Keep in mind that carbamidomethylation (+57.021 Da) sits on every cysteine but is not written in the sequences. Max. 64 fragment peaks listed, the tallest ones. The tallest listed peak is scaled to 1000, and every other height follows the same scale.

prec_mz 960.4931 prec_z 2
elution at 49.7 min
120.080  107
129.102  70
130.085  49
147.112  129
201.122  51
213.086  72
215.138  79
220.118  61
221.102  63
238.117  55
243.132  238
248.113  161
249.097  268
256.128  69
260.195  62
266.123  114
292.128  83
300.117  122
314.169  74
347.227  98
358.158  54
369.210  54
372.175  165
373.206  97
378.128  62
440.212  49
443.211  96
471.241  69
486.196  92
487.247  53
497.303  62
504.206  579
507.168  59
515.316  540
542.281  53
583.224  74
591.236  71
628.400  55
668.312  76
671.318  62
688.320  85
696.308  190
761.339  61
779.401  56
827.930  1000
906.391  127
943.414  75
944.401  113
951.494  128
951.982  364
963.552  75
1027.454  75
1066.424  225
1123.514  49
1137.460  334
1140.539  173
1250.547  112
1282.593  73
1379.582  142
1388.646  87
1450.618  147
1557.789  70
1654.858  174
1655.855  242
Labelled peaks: y1 (147.112); y2 (260.195); y3 (347.227); y5 (515.316); y6 (628.400); y14 (1557.789); y14(2+) (779.401); y15 (1654.858); y15(2+) (827.930); b2 (266.123); y1-H2O (129.102); y1-NH3 (130.085); y5-H2O (497.303); b2-H2O (248.113); b2-NH3 (249.097); b8-H2O (943.414); b8-NH3 (944.401); prec-NH3(2+) (951.982); int(SL) (201.122); int(PAS-H2O) (238.117); int(PAS) (256.128); int(LPAS) (369.210); int(PPCNN) (583.224); int(PPCNNI) (696.308); imm. F (120.080); y15+i (1655.855)
Sequences that fit: {"QHPPCNNIPSFLPASLK": "highly likely, 90%"}
PTMs: only the fixed ones; Chemical formula: C86H134N24O24S; Mass error: -0.4 ppm; Bond coverage: 7 of 16; Order not fixed by the main ion series: Q1-H2, P4-F11, P13-A14

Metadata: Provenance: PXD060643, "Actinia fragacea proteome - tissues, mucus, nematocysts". The sample was taken from Actinia fragacea. Proteins were digested with trypsin. Instrument used: Q Exactive HF.